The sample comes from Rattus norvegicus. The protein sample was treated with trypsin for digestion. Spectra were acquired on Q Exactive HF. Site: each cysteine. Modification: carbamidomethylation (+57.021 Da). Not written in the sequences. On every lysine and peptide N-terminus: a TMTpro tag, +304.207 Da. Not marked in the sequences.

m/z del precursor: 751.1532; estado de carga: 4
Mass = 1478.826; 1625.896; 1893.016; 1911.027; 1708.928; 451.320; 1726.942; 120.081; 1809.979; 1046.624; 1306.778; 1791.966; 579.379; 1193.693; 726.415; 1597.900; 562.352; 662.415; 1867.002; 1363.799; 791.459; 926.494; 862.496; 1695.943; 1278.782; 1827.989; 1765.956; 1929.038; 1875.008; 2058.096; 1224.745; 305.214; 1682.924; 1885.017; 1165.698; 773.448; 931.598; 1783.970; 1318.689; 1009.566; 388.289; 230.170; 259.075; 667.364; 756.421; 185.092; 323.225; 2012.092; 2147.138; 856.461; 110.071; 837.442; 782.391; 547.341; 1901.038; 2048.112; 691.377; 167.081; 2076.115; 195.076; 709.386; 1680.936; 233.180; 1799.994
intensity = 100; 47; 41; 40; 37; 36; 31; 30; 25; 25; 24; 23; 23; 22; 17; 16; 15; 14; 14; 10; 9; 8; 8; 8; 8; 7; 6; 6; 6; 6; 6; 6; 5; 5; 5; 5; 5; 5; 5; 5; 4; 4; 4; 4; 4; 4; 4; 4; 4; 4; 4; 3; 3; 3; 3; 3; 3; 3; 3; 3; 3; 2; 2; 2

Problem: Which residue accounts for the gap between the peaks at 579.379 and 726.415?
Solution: The two peaks differ by 147.036; this matches methionine (M) with oxidation, residue mass 147.035.

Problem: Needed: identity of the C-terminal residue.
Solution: K, that is, lysine.

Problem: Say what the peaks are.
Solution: imm H at 110.071; imm F at 120.081; cleaved tag at 305.214; y1 at 451.320; y2-NH3 at 562.352; y2 at 579.379; y3-CH4SO at 662.415; y3-NH3 at 709.386; y3 at 726.415; y4-CH4SO at 791.459; y4-H2O at 837.442; y5-CH4SO at 862.496; y5 at 926.494; b3 at 931.598; y6-CH4SO at 1009.566; b4 at 1046.624; a5 at 1165.698; b5 at 1193.693; a6 at 1278.782; b6 at 1306.778; b7 at 1363.799; b8 at 1478.826; a9 at 1597.900; b9 at 1625.896; b10-H2O at 1708.928; b10 at 1726.942; a11 at 1799.994; b11-H2O at 1809.979; b11 at 1827.989; a12 at 1901.038; b12-H2O at 1911.027; b12 at 1929.038; a13 at 2048.112; b13-H2O at 2058.096; b13 at 2076.115; b14 at 2147.138

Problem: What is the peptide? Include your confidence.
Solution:
#1 GKHDFIGDFTTTFAEM(+15.99)QK (confident, 99%)